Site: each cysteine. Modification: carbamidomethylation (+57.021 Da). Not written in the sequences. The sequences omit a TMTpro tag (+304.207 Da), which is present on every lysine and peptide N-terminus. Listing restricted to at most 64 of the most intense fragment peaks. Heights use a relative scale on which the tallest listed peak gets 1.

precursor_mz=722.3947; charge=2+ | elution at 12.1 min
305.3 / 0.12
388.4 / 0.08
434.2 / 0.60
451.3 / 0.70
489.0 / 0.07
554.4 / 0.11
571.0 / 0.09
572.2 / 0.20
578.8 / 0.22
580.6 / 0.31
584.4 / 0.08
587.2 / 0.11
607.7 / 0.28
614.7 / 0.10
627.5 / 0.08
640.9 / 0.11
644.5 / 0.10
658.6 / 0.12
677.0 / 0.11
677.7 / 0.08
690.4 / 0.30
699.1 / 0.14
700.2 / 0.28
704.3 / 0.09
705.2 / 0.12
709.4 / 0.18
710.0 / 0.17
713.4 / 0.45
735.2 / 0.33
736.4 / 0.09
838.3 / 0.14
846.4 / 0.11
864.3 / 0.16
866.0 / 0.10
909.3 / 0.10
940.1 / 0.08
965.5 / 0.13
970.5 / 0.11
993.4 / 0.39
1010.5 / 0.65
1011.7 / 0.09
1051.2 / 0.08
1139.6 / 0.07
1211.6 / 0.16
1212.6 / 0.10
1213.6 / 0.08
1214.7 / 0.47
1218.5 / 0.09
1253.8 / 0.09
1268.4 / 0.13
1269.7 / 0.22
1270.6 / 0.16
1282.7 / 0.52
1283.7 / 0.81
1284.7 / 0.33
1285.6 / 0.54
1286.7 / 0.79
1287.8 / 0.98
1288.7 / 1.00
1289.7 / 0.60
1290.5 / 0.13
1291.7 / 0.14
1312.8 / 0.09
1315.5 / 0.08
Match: ETAEEEK, 0.99
Mods: only the fixed ones
Elemental formula: C49[13C]14H104N10[15N]4O23
Calculated monoisotopic mass: 1442.7750 Da
Backbone bonds with an ion: 6 of 6
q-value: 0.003
Source protein: Golgb1 protein (Golgb1, B2RWW2)
Fragment matches:
305.3 / 0.12 [n/a]
388.4 / 0.08 [n/a]
434.2 / 0.60 [b1+]
451.3 / 0.70 [y1+]
489.0 / 0.07 [n/a]
554.4 / 0.11 [n/a]
571.0 / 0.09 [n/a]
572.2 / 0.20 [n/a]
578.8 / 0.22 [n/a]
580.6 / 0.31 [n/a]
584.4 / 0.08 [n/a]
587.2 / 0.11 [n/a]
607.7 / 0.28 [n/a]
614.7 / 0.10 [n/a]
627.5 / 0.08 [n/a]
640.9 / 0.11 [n/a]
644.5 / 0.10 [n/a]
658.6 / 0.12 [n/a]
677.0 / 0.11 [n/a]
677.7 / 0.08 [n/a]
690.4 / 0.30 [n/a]
699.1 / 0.14 [n/a]
700.2 / 0.28 [n/a]
704.3 / 0.09 [n/a]
705.2 / 0.12 [n/a]
709.4 / 0.18 [y3+]
710.0 / 0.17 [n/a]
713.4 / 0.45 [prec-H2O++]
735.2 / 0.33 [b4+]
736.4 / 0.09 [b4+ isotope]
838.3 / 0.14 [y4+]
846.4 / 0.11 [b5-H2O+]
864.3 / 0.16 [b5+]
866.0 / 0.10 [n/a]
909.3 / 0.10 [y5+]
940.1 / 0.08 [n/a]
965.5 / 0.13 [n/a]
970.5 / 0.11 [n/a]
993.4 / 0.39 [b6+]
1010.5 / 0.65 [y6+]
1011.7 / 0.09 [n/a]
1051.2 / 0.08 [n/a]
1139.6 / 0.07 [n/a]
1211.6 / 0.16 [n/a]
1212.6 / 0.10 [n/a]
1213.6 / 0.08 [n/a]
1214.7 / 0.47 [n/a]
1218.5 / 0.09 [n/a]
1253.8 / 0.09 [n/a]
1268.4 / 0.13 [n/a]
1269.7 / 0.22 [n/a]
1270.6 / 0.16 [n/a]
1282.7 / 0.52 [n/a]
1283.7 / 0.81 [n/a]
1284.7 / 0.33 [n/a]
1285.6 / 0.54 [n/a]
1286.7 / 0.79 [n/a]
1287.8 / 0.98 [n/a]
1288.7 / 1.00 [n/a]
1289.7 / 0.60 [n/a]
1290.5 / 0.13 [n/a]
1291.7 / 0.14 [n/a]
1312.8 / 0.09 [n/a]
1315.5 / 0.08 [n/a]

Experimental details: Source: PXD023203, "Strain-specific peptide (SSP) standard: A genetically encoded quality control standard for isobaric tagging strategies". Sample: Mus musculus. Experimental condition: material: liver; mixed channels: liver from 8 mouse strains (129S1/SvImJ, A/J, C57BL/6J, CAST/EiJ, NOD/ShiLtJ, NZO/HlLtJ, PWK/PhJ, WSB/EiJ). For digestion, trypsin was used. For these measurements the instrument was Orbitrap Eclipse and fragmentation was done by CID. MS2 resolution: low (0.5 m/z tolerance).